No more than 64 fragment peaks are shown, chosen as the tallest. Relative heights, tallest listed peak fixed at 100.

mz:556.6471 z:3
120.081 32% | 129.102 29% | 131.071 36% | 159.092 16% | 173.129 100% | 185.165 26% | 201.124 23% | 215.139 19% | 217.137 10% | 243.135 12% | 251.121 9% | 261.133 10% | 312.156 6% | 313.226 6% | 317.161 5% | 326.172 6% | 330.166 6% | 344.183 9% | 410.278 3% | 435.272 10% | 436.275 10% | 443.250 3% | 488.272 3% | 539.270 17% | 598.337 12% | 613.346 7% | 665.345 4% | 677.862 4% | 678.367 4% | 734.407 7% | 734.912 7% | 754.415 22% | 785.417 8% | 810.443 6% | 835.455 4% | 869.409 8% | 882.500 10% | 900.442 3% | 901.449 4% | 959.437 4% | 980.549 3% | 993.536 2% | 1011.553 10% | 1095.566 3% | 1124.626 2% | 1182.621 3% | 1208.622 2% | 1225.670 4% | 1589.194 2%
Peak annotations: {"y6+": 754.415, "y7+": 882.500, "y9+": 1124.626, "y10+": 1225.670, "y10++": 613.346, "y11++": 677.862, "y12++": 734.407, "b2+": 201.124, "b4+": 443.250, "b9+": 1011.553, "y1-H2O+": 129.102, "y8-H2O+": 993.536, "a2+": 173.129, "internal TI": 215.139, "internal IE": 243.135, "immonium F": 120.081, "y11++ isotope": 678.367, "y12++ isotope": 734.912}
Plausible peptides: {"SIIETIEKPYSFIK": "99%"}
PTMs: none
Precursor error: +0.8 ppm
Intensity explained: 54%
Cleavages seen: 7 of 13
Source protein: Protein transport protein SEC22 (PF3D7_0320100, O97323)
Position in protein: 106-119
Taxon: Plasmodium falciparum
Neutral mass: 1666.919 Da

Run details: The sample is from Plasmodium falciparum 3D7. Recorded for this sample: strain: 3D7. enzyme=trypsin. Fragmentation was carried out by HCD, with Q Exactive HF-X as the instrument.